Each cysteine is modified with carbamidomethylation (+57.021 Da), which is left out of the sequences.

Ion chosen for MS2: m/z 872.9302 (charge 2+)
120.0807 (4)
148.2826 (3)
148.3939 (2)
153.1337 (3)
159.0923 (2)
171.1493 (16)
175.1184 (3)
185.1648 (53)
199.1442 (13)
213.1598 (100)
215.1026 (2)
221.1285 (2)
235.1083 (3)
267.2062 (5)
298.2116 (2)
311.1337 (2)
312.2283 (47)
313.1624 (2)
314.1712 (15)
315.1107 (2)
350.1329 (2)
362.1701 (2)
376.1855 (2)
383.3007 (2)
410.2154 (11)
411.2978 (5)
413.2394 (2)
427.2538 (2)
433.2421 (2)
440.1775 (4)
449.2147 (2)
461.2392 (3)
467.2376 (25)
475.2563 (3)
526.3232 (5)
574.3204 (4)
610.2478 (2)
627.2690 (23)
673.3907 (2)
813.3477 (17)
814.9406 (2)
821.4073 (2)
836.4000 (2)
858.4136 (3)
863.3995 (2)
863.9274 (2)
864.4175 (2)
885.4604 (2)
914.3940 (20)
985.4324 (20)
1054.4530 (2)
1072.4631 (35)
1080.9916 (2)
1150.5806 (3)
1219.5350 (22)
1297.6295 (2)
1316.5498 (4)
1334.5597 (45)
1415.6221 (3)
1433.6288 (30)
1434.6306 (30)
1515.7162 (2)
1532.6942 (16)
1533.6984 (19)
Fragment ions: {"y1": 153.1337, "y2": 313.1624, "y3": 410.2154, "y4": 467.2376, "y5": 627.2690, "y6": 813.3477, "y7": 914.3940, "y8": 985.4324, "y9": 1072.4631, "y10": 1219.5350, "y11": 1334.5597, "y12": 1433.6288, "y13": 1532.6942, "b2": 213.1598, "b3": 312.2283, "b4": 411.2978, "b5": 526.3232, "b6": 673.3907, "y9-H2O": 1054.4530, "y11-H2O": 1316.5498, "y12-H2O": 1415.6221, "a2": 185.1648, "a4": 383.3007, "parent-H2O²⁺": 863.9274, "parent-NH3²⁺": 864.4175, "internal VV-CO": 171.1493, "internal VV": 199.1442, "internal VD": 215.1026, "internal FS": 235.1083, "internal VVV": 298.2116, "internal VVD": 314.1712, "internal CGP": 315.1107, "internal DFS": 350.1329, "internal VDF": 362.1701, "internal VVVD": 413.2394, "internal VVDF": 461.2392, "imm F": 120.0807, "imm W": 159.0923, "y12 M+1": 1434.6306, "y13 M+1": 1533.6984}
Sequences that fit: {"LVVVDFSATWCGPCK(+6)": 0.99}
Modifications: a heavy SILAC label on K15
Calculated mass: 1743.8420 Da
Mass error: +2.2 ppm
Bonds covered: 13 of 14
Observed mass: 1743.846 Da
Stretches of unproven order: L1-V2

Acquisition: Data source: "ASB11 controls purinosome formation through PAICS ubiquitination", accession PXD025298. Sample origin: Homo sapiens. Sample details: material: kidney cells; treatment: proteasome inhibitor MG132; dose: 1 mM; time: 16 hours; medium: SILAC DMEM with 10% dialyzed fetal bovine serum; extract: K-ε-GG ubiquitin remnant peptide enrichment; method: SILAC (heavy Arg10/Lys6 vs light), Orbitrap Elite; silac mix: ASB11 overexpression (heavy) vs empty vector (light). Protease used: trypsin. The experiment used HCD for fragmentation.